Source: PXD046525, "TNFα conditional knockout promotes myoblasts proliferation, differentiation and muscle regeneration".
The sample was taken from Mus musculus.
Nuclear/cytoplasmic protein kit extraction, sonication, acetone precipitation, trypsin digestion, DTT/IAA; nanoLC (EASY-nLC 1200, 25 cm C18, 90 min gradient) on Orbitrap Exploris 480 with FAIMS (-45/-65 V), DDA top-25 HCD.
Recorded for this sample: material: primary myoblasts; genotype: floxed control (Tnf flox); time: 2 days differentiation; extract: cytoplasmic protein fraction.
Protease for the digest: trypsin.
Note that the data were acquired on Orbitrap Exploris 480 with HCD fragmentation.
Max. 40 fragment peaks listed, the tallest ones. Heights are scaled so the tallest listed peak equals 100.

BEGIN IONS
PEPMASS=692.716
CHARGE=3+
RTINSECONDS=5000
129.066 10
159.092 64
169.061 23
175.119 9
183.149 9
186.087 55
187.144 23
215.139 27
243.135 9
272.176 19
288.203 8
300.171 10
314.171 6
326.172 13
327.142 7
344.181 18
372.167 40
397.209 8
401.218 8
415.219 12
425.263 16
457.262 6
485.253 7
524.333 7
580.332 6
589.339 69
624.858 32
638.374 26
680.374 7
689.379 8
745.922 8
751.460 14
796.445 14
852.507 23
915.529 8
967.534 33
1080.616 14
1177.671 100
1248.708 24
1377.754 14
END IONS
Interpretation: GQWLTLEAPLDTINVHLR
Confidence in the match: secure
PTMs: none
Source protein: Lysosomal alpha-glucosidase (Gaa, P70699)
Protein positions: 803-820
Fragment assignments: y1 at 175.119 | y2 at 288.203 | y3 at 425.263 | y4 at 524.333 | y5 at 638.374 | y6 at 751.460 | y7 at 852.507 | y8 at 967.534 | y9 at 1080.616 | y10 at 1177.671 | y10++ at 589.339 | y11 at 1248.708 | y11++ at 624.858 | y12 at 1377.754 | y12++ at 689.379 | y13++ at 745.922 | y14++ at 796.445 | b2 at 186.087 | b3 at 372.167 | b4 at 485.253 | y10-H2O++ at 580.332 | y12-H2O++ at 680.374 | b2-NH3 at 169.061 | int. LT-CO at 187.144 | int. LT at 215.139 | int. LE at 243.135 | int. WL-CO at 272.176 | int. WL at 300.171 | int. LEA at 314.171 | int. PLD at 326.172 | int. TLE at 344.181 | int. APLD at 397.209 | int. WLT at 401.218 | int. TLEA at 415.219 | immonium W at 159.092